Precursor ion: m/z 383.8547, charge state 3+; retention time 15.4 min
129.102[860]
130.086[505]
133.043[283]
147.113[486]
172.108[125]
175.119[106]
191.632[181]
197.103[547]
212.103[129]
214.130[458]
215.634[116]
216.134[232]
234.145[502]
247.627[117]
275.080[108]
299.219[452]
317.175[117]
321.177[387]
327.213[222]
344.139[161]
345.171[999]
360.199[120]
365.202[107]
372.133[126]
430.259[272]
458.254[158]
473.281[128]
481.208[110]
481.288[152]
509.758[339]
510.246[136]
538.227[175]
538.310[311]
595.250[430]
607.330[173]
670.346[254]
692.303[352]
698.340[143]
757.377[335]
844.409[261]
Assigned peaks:
mz,ion
147.113,y1 +K
234.145,y2 +S
321.177,y3 +S
481.208,y4 +C[+57.0215]
538.227,y5 +G
595.250,y6 +G
692.303,y7 +P
509.758,y10 2+ +GRI
345.171,b3 +MGR
458.254,b4 +I
129.102,y1-H2O
130.086,y1-NH3
216.134,y2-H2O
317.175,a3
430.259,a4
212.103,int. PGG
214.130,int. GR
275.080,int. GGC[+57.0215]
327.213,int. GRI
372.133,int. PGGC[+57.0215]
133.043,immonium C(cam)
Best match: MGRIPGGC[+57.0215]SSK (99%)
Modified residues: carbamidomethylation on C8; Chemical formula: C45H80N16O15S2; Theoretical neutral mass: 1148.5430 Da; Cleavages seen: 9 of 10; Order not fixed by the main ion series: G2-R3

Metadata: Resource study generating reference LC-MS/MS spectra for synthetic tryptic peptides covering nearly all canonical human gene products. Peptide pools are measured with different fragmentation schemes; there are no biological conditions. Recorded for this sample: run type: standard. Fragmentation method: HCD. Origin: chemical peptide synthesis.